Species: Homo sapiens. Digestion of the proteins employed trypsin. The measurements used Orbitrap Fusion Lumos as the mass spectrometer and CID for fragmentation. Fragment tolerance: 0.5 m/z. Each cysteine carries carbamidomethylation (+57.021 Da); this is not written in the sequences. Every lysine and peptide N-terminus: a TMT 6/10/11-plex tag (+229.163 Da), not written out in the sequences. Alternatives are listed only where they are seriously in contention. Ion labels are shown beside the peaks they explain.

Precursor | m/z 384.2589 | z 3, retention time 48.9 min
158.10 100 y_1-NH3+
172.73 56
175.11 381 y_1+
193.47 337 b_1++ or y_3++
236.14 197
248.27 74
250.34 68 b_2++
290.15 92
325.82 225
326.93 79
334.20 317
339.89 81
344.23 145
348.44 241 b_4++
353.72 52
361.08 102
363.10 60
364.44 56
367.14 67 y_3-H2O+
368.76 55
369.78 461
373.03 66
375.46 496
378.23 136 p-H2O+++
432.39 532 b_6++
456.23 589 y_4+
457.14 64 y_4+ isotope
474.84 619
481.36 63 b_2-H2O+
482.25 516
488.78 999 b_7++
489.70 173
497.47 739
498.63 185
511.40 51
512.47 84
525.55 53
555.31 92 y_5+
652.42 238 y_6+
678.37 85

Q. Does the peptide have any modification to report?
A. None.

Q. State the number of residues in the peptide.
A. It contains 8 residues.

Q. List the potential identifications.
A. RLPVAPLR, very strong

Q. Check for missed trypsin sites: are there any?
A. Uncut after R1; total 1.

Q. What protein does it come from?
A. Complement C1s subcomponent (C1S, P09871), residues 586 to 593.

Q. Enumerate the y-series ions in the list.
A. y1, y4, y5 and y6.